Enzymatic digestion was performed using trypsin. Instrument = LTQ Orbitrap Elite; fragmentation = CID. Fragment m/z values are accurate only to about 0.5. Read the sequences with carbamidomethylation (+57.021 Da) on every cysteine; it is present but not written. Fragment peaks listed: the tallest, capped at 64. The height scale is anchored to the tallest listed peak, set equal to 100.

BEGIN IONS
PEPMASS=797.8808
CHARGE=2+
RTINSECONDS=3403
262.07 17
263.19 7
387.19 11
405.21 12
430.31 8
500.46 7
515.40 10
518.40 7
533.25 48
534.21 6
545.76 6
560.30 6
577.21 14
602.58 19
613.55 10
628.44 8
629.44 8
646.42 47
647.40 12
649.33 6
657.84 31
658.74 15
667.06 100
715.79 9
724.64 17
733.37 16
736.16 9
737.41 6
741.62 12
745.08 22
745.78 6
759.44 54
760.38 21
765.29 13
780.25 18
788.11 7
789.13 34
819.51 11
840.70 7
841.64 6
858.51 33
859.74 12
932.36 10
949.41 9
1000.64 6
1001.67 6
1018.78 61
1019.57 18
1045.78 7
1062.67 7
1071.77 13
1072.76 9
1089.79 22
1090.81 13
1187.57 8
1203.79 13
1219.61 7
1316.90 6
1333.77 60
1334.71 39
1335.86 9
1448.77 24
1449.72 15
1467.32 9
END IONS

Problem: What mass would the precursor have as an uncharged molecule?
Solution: Multiplying (m/z − 1.00728) by 2 gives a neutral mass of 1593.747 Da.

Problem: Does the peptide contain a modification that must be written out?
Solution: No, nothing to report.

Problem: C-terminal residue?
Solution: Lysine [K].

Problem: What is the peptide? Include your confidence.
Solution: FDENACVIIRDDK, 99%

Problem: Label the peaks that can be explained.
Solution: 262.07 y_2; 533.25 y_4; 646.42 y_5; 759.44 y_6; 858.51 y_7; 1018.78 y_8; 1089.79 y_9; 1203.79 y_10; 602.58 y_10++; 667.06 y_11++; 724.64 y_12++; 577.21 b_5; 737.41 b_6; 949.41 b_8; 1062.67 b_9; 1333.77 b_11; 1448.77 b_12; 515.40 y_4-H2O; 628.44 y_5-H2O; 629.44 y_5-NH3; 840.70 y_7-H2O; 1000.64 y_8-H2O; 560.30 b_5-NH3; 932.36 b_8-NH3; 789.13 prec-H2O++; 534.21 y_4 iso1; 647.40 y_5 iso1; 760.38 y_6 iso1; 1090.81 y_9 iso1; 1334.71 b_11 iso1; 1449.72 b_12 iso1

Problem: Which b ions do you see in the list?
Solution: b5, b6, b8, b9, b11 and b12.

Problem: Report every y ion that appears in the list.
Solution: y2, y4, y5, y6, y7, y8, y9, y10, y11 and y12.

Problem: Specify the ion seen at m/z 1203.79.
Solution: Peak m/z 1203.79 -> y_10: the last 10 residues (NACVIIRDDK), charge 1+.